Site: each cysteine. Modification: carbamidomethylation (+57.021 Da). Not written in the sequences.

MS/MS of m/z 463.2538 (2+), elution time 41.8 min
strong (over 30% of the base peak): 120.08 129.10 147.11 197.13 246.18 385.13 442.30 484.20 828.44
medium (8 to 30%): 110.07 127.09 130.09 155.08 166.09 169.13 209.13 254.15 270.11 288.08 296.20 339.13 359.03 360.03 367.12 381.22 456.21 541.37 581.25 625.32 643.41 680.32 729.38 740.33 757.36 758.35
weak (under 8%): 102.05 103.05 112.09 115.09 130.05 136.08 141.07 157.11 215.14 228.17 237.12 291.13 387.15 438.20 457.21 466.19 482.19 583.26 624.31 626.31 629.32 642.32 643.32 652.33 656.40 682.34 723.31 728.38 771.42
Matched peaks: 147.11 = y1, 246.18 = y2, 442.30 = y4, 541.37 = y5, 656.40 = y6, 771.42 = y7, 828.44 = y8, 155.08 = b2, 270.11 = b3, 385.13 = b4, 484.20 = b5, 581.25 = b6, 680.32 = b7, 129.10 = y1-H2O, 130.09 = y1-NH3, 228.17 = y2-H2O, 367.12 = b4-H2O, 466.19 = b5-H2O, 127.09 = a2, 456.21 = a5, 652.33 = a7, 288.08 = int. GDD, 296.20 = int. VPV, 387.15 = int. GDDV
Best hit: PGDDVPVVK
Confidence in the match: high
PTMs: none
Theoretical neutral mass: 924.4916 Da
Taxon: Bacillus subtilis
Residues whose order the peaks leave open: none

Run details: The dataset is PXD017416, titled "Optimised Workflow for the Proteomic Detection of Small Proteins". Biological source: Bacillus subtilis subsp. subtilis str. 168. The proteins underwent trypsin digestion. Fragmentation by HCD.